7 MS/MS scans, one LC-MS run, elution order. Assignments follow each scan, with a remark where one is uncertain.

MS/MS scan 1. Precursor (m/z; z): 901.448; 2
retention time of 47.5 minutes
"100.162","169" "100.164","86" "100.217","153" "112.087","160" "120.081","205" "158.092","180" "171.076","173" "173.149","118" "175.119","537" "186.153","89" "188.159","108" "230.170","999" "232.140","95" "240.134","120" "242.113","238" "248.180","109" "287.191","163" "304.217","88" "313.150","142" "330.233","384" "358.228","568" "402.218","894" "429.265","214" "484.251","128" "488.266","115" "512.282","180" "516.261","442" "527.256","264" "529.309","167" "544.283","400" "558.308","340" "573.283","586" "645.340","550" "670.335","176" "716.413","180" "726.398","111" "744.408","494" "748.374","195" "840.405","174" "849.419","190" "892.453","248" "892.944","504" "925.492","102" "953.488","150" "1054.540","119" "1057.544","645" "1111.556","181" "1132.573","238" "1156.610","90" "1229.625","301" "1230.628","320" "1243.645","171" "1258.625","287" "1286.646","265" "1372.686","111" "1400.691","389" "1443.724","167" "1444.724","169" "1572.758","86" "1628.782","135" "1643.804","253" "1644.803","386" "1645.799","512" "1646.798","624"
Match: [TMT6plex]-GDNGPP[Oxidation]GLTGFP[Oxidation]GAAGR
Estimated confidence: 0.75
Runners-up: nothing close
Fragment assignments:
"100.162","169"[?] "100.164","86"[?] "100.217","153"[?] "112.087","160"[immonium R-NH3] "120.081","205"[immonium F] "158.092","180"[y1-NH3] "171.076","173"[int P[Oxidation]G] "173.149","118"[?] "175.119","537"[y1] "186.153","89"[?] "188.159","108"[?] "230.170","999"[whole tag] "232.140","95"[y2] "240.134","120"[?] "242.113","238"[int P[Oxidation]GA] "248.180","109"[?] "287.191","163"[b1] "304.217","88"[?] "313.150","142"[int P[Oxidation]GAA] "330.233","384"[?] "358.228","568"[?] "402.218","894"[b2] "429.265","214"[?] "484.251","128"[?] "488.266","115"[a3] "512.282","180"[?] "516.261","442"[b3] "527.256","264"[y6-NH3] "529.309","167"[?] "544.283","400"[y6] "558.308","340"[?] "573.283","586"[b4] "645.340","550"[?] "670.335","176"[b5] "716.413","180"[?] "726.398","111"[?] "744.408","494"[?] "748.374","195"[y8] "840.405","174"[b7] "849.419","190"[y9] "892.453","248"[parent-H2O^2] "892.944","504"[parent-NH3^2] "925.492","102"[a8] "953.488","150"[b8] "1054.540","119"[b9] "1057.544","645"[?] "1111.556","181"[b10] "1132.573","238"[y12] "1156.610","90"[?] "1229.625","301"[y13] "1230.628","320"[a11] "1243.645","171"[?] "1258.625","287"[b11] "1286.646","265"[y14] "1372.686","111"[?] "1400.691","389"[y15] "1443.724","167"[?] "1444.724","169"[?] "1572.758","86"[?] "1628.782","135"[?] "1643.804","253"[?] "1644.803","386"[?] "1645.799","512"[?] "1646.798","624"[?]

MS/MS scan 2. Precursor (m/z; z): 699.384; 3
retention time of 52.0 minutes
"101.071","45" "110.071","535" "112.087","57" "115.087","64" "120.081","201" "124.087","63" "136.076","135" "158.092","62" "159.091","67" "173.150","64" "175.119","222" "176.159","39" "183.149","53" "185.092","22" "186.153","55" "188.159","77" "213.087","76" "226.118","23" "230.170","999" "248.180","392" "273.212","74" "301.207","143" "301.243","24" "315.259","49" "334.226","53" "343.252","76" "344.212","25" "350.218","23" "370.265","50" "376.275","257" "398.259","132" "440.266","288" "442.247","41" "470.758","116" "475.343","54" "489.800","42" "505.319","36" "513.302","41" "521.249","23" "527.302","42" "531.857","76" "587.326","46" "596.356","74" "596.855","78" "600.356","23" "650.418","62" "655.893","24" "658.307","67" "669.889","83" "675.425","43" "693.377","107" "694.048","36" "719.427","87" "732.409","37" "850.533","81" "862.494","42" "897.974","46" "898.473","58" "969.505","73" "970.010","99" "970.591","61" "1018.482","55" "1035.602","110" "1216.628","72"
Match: [TMT6plex]-APIRPDVVNFVHTNMR picked at isotope +1
Estimated confidence: 0.99
Runners-up: nothing close
Species: Oreochromis niloticus
Fragment assignments:
"101.071","45"[?] "110.071","535"[immonium H] "112.087","57"[immonium R-NH3] "115.087","64"[?] "120.081","201"[immonium F] "124.087","63"[?] "136.076","135"[?] "158.092","62"[y1-NH3] "159.091","67"[?] "173.150","64"[?] "175.119","222"[y1] "176.159","39"[?] "183.149","53"[?] "185.092","22"[?] "186.153","55"[?] "188.159","77"[?] "213.087","76"[?] "226.118","23"[?] "230.170","999"[whole tag] "248.180","392"[?] "273.212","74"[a1] "301.207","143"[b1] "301.243","24"[?] "315.259","49"[?] "334.226","53"[b4^2] "343.252","76"[?] "344.212","25"[?] "350.218","23"[?] "370.265","50"[a2] "376.275","257"[?] "398.259","132"[b2] "440.266","288"[b6^2] "442.247","41"[?] "470.758","116"[?] "475.343","54"[?] "489.800","42"[b7^2] "505.319","36"[?] "513.302","41"[?] "521.249","23"[y4] "527.302","42"[?] "531.857","76"[?] "587.326","46"[?] "596.356","74"[b9^2] "596.855","78"[b9^2 iso1] "600.356","23"[?] "650.418","62"[b4-NH3] "655.893","24"[?] "658.307","67"[y5] "669.889","83"[b10^2] "675.425","43"[?] "693.377","107"[parent-NH3^3] "694.048","36"[?] "719.427","87"[b11^2] "732.409","37"[?] "850.533","81"[?] "862.494","42"[b6-NH3] "897.974","46"[y15^2] "898.473","58"[y15^2 iso1] "969.505","73"[?] "970.010","99"[?] "970.591","61"[?] "1018.482","55"[y8] "1035.602","110"[?] "1216.628","72"[y10]

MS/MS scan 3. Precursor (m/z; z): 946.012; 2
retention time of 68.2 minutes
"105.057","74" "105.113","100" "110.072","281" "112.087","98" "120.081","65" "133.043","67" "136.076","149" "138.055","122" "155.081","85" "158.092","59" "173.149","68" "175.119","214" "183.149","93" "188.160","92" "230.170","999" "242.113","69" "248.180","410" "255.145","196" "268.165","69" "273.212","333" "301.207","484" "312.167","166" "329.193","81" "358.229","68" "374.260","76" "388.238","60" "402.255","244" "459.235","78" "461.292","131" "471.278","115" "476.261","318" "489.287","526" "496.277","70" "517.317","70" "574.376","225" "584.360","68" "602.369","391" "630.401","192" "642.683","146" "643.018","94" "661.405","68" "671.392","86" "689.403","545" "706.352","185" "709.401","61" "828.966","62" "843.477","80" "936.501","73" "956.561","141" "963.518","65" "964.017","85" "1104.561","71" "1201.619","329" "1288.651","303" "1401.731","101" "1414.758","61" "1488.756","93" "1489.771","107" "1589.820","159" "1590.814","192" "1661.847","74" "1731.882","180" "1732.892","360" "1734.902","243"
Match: [TMT6plex]-ATSISPGLVETEFGPR picked at isotope +1
Estimated confidence: 0.99
Runners-up: nothing close
Species: Oreochromis niloticus
Fragment assignments:
"105.057","74"[?] "105.113","100"[?] "110.072","281"[?] "112.087","98"[immonium R-NH3] "120.081","65"[immonium F] "133.043","67"[?] "136.076","149"[?] "138.055","122"[?] "155.081","85"[int PG] "158.092","59"[y1-NH3] "173.149","68"[?] "175.119","214"[y1] "183.149","93"[?] "188.160","92"[?] "230.170","999"[whole tag] "242.113","69"[int SPG] "248.180","410"[?] "255.145","196"[y2-NH3] "268.165","69"[int PGL] "273.212","333"[a1] "301.207","484"[b1] "312.167","166"[y3-NH3] "329.193","81"[y3] "358.229","68"[?] "374.260","76"[a2] "388.238","60"[?] "402.255","244"[b2] "459.235","78"[y4-NH3] "461.292","131"[a3] "471.278","115"[b3-H2O] "476.261","318"[y4] "489.287","526"[b3] "496.277","70"[int PGLVE] "517.317","70"[?] "574.376","225"[a4] "584.360","68"[b4-H2O] "602.369","391"[b4] "630.401","192"[?] "642.683","146"[?] "643.018","94"[?] "661.405","68"[a5] "671.392","86"[b5-H2O] "689.403","545"[b5] "706.352","185"[y6] "709.401","61"[?] "828.966","62"[?] "843.477","80"[b7] "936.501","73"[parent-H2O^2] "956.561","141"[b8] "963.518","65"[?] "964.017","85"[?] "1104.561","71"[y10] "1201.619","329"[y11] "1288.651","303"[y12] "1401.731","101"[y13] "1414.758","61"[b12] "1488.756","93"[y14] "1489.771","107"[y14 iso1] "1589.820","159"[y15] "1590.814","192"[y15 iso1] "1661.847","74"[?] "1731.882","180"[?] "1732.892","360"[?] "1734.902","243"[?]

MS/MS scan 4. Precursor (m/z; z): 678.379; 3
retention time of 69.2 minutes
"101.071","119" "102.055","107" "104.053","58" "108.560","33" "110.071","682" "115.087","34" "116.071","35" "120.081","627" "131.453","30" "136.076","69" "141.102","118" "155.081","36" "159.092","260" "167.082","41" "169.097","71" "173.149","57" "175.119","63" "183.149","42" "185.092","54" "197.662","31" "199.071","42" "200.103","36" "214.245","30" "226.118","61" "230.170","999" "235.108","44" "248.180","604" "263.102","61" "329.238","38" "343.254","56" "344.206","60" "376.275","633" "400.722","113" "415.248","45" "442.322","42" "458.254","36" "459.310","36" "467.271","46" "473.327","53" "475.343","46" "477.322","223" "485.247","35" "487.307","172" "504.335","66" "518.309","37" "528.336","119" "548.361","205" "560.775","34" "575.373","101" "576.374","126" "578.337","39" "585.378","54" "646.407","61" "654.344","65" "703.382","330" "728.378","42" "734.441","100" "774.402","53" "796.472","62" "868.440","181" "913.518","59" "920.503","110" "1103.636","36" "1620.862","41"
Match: [TMT6plex]-SAVTDPLAQADWATK[TMT6plex] picked at isotope +1
Estimated confidence: 0.99
Runners-up: nothing close
Species: Oreochromis niloticus
Fragment assignments:
"101.071","119"[immonium Q] "102.055","107"[?] "104.053","58"[?] "108.560","33"[?] "110.071","682"[?] "115.087","34"[?] "116.071","35"[?] "120.081","627"[?] "131.453","30"[?] "136.076","69"[?] "141.102","118"[?] "155.081","36"[?] "159.092","260"[immonium W] "167.082","41"[?] "169.097","71"[?] "173.149","57"[?] "175.119","63"[?] "183.149","42"[?] "185.092","54"[?] "197.662","31"[?] "199.071","42"[?] "200.103","36"[?] "214.245","30"[?] "226.118","61"[?] "230.170","999"[whole tag] "235.108","44"[?] "248.180","604"[?] "263.102","61"[?] "329.238","38"[?] "343.254","56"[?] "344.206","60"[?] "376.275","633"[y1] "400.722","113"[?] "415.248","45"[?] "442.322","42"[?] "458.254","36"[?] "459.310","36"[a3] "467.271","46"[?] "473.327","53"[?] "475.343","46"[?] "477.322","223"[y2] "485.247","35"[?] "487.307","172"[b3] "504.335","66"[?] "518.309","37"[?] "528.336","119"[?] "548.361","205"[y3] "560.775","34"[?] "575.373","101"[?] "576.374","126"[?] "578.337","39"[?] "585.378","54"[?] "646.407","61"[?] "654.344","65"[?] "703.382","330"[b5] "728.378","42"[?] "734.441","100"[y4] "774.402","53"[?] "796.472","62"[?] "868.440","181"[?] "913.518","59"[b7] "920.503","110"[y6] "1103.636","36"[?] "1620.862","41"[?]

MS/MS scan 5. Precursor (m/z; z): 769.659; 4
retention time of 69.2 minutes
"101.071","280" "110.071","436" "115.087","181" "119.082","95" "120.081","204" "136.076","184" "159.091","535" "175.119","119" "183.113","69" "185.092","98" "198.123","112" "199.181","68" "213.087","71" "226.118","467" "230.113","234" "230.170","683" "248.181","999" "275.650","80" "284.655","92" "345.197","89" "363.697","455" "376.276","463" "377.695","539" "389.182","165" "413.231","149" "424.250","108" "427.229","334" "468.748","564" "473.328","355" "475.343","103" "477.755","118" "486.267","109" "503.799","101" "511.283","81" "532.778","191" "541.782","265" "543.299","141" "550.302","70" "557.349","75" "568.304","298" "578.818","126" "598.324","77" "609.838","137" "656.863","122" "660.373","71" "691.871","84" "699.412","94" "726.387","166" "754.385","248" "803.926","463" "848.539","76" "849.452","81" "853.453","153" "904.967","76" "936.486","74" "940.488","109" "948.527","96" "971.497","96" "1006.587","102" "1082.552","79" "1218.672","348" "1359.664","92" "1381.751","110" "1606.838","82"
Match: [TMT6plex]-GHSGWVTQIATTPK[TMT6plex]YPDMILSASR picked at isotope +1
Estimated confidence: 0.80
Runners-up: nothing close
Fragment assignments:
"101.071","280"[immonium Q] "110.071","436"[immonium H] "115.087","181"[?] "119.082","95"[?] "120.081","204"[?] "136.076","184"[immonium Y] "159.091","535"[immonium W] "175.119","119"[y1] "183.113","69"[?] "185.092","98"[?] "198.123","112"[?] "199.181","68"[?] "213.087","71"[?] "226.118","467"[?] "230.113","234"[?] "230.170","683"[whole tag] "248.181","999"[?] "275.650","80"[b4-H2O^2] "284.655","92"[b4^2] "345.197","89"[?] "363.697","455"[?] "376.276","463"[?] "377.695","539"[b5^2] "389.182","165"[?] "413.231","149"[?] "424.250","108"[b2] "427.229","334"[b6^2] "468.748","564"[b7-H2O^2] "473.328","355"[?] "475.343","103"[?] "477.755","118"[b7^2] "486.267","109"[?] "503.799","101"[?] "511.283","81"[b3] "532.778","191"[b8-H2O^2] "541.782","265"[b8^2] "543.299","141"[?] "550.302","70"[?] "557.349","75"[?] "568.304","298"[b4] "578.818","126"[?] "598.324","77"[b9^2] "609.838","137"[?] "656.863","122"[?] "660.373","71"[?] "691.871","84"[?] "699.412","94"[?] "726.387","166"[a5] "754.385","248"[b5] "803.926","463"[?] "848.539","76"[?] "849.452","81"[?] "853.453","153"[b6] "904.967","76"[?] "936.486","74"[b7-H2O] "940.488","109"[?] "948.527","96"[?] "971.497","96"[y9-H2O] "1006.587","102"[?] "1082.552","79"[b8] "1218.672","348"[?] "1359.664","92"[?] "1381.751","110"[?] "1606.838","82"[?]

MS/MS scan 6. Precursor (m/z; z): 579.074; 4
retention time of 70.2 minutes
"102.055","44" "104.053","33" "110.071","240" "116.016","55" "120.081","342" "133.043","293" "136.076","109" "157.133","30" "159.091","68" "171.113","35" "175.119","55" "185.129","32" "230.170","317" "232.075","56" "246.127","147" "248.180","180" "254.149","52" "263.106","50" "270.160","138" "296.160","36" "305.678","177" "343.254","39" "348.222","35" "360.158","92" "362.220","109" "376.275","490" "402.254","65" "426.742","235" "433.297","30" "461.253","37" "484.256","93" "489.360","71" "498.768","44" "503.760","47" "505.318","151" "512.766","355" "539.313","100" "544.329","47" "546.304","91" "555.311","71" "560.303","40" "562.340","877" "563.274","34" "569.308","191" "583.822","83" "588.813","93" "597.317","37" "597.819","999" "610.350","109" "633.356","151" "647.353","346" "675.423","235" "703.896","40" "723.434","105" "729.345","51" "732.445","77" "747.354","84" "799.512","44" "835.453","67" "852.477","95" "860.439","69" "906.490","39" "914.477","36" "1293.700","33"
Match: [TMT6plex]-TAHALEN[Deamidated]GLGVIAC[Carbamidomethyl]IGEK[TMT6plex] picked at isotope +1
Estimated confidence: 0.90
Runners-up: nothing close
Species: Oreochromis niloticus
Fragment assignments:
"102.055","44"[immonium E] "104.053","33"[?] "110.071","240"[immonium H] "116.016","55"[?] "120.081","342"[?] "133.043","293"[immonium C(cam)] "136.076","109"[?] "157.133","30"[int AL-CO] "159.091","68"[?] "171.113","35"[int GL] "175.119","55"[?] "185.129","32"[int AL] "230.170","317"[whole tag] "232.075","56"[int AC[Carbamidomethyl]] "246.127","147"[?] "248.180","180"[?] "254.149","52"[?] "263.106","50"[?] "270.160","138"[b3^2] "296.160","36"[?] "305.678","177"[b4^2] "343.254","39"[?] "348.222","35"[?] "360.158","92"[?] "362.220","109"[b5^2] "376.275","490"[y1] "402.254","65"[b2] "426.742","235"[b6^2] "433.297","30"[?] "461.253","37"[?] "484.256","93"[b7^2] "489.360","71"[?] "498.768","44"[?] "503.760","47"[b8-H2O^2] "505.318","151"[y2] "512.766","355"[b8^2] "539.313","100"[b3] "544.329","47"[y3-H2O] "546.304","91"[?] "555.311","71"[?] "560.303","40"[b9-H2O^2] "562.340","877"[y3] "563.274","34"[?] "569.308","191"[b9^2] "583.822","83"[?] "588.813","93"[b10-H2O^2] "597.317","37"[?] "597.819","999"[b10^2] "610.350","109"[b4] "633.356","151"[?] "647.353","346"[b11^2] "675.423","235"[y4] "703.896","40"[b12^2] "723.434","105"[b5] "729.345","51"[?] "732.445","77"[?] "747.354","84"[?] "799.512","44"[?] "835.453","67"[y5] "852.477","95"[b6] "860.439","69"[?] "906.490","39"[y6] "914.477","36"[?] "1293.700","33"[b11]

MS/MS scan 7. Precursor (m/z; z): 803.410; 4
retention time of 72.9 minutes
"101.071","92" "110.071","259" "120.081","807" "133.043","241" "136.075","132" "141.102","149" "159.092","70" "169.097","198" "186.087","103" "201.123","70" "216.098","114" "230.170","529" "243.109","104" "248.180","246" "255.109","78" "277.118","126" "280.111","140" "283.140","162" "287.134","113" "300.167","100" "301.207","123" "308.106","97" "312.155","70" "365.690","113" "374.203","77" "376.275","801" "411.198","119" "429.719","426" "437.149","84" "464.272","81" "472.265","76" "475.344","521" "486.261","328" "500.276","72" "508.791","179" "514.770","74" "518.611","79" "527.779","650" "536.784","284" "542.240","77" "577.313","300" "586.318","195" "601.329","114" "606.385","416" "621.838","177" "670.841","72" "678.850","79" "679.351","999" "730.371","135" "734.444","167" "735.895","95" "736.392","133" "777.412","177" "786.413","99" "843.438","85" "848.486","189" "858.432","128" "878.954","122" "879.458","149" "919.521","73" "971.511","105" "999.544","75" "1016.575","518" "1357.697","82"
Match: [TMT6plex]-AYHEQLTVADITNAC[Carbamidomethyl]FEPANQMVK[TMT6plex] picked at isotope +2
Estimated confidence: 0.99
Runners-up: nothing close
Species: Oreochromis niloticus
Fragment assignments:
"101.071","92"[immonium Q] "110.071","259"[immonium H] "120.081","807"[immonium F] "133.043","241"[immonium C(cam)] "136.075","132"[immonium Y] "141.102","149"[int PA-CO] "159.092","70"[?] "169.097","198"[int PA] "186.087","103"[int NA] "201.123","70"[int TV] "216.098","114"[int TN] "230.170","529"[whole tag] "243.109","104"[int NQ] "248.180","246"[?] "255.109","78"[?] "277.118","126"[int FE] "280.111","140"[int C[Carbamidomethyl]F-CO] "283.140","162"[int PAN] "287.134","113"[int TNA] "300.167","100"[?] "301.207","123"[b1] "308.106","97"[int C[Carbamidomethyl]F] "312.155","70"[?] "365.690","113"[b4^2] "374.203","77"[?] "376.275","801"[y1] "411.198","119"[int PANQ] "429.719","426"[b5^2] "437.149","84"[int C[Carbamidomethyl]FE] "464.272","81"[b2] "472.265","76"[?] "475.344","521"[y2] "486.261","328"[b6^2] "500.276","72"[y7-NH3^2] "508.791","179"[y7^2] "514.770","74"[?] "518.611","79"[?] "527.779","650"[b7-H2O^2] "536.784","284"[b7^2] "542.240","77"[int PANQM] "577.313","300"[b8-H2O^2] "586.318","195"[b8^2] "601.329","114"[b3] "606.385","416"[y3] "621.838","177"[b9^2] "670.841","72"[b10-NH3^2] "678.850","79"[?] "679.351","999"[b10^2] "730.371","135"[b4] "734.444","167"[y4] "735.895","95"[b11^2] "736.392","133"[b11^2 iso1] "777.412","177"[b12-H2O^2] "786.413","99"[b12^2] "843.438","85"[b13^2] "848.486","189"[y5] "858.432","128"[b5] "878.954","122"[b14^2] "879.458","149"[b14^2 iso1] "919.521","73"[y6] "971.511","105"[b6] "999.544","75"[y7-NH3] "1016.575","518"[y7] "1357.697","82"[b10]

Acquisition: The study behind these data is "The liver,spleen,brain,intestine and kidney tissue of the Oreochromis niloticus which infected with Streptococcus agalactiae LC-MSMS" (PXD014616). Sampled organism(s): Oreochromis niloticus niloticus. Conditions of this sample: fraction: 10. The digestion used trypsin. Acquisition details: instrument Q Exactive, fragmentation HCD.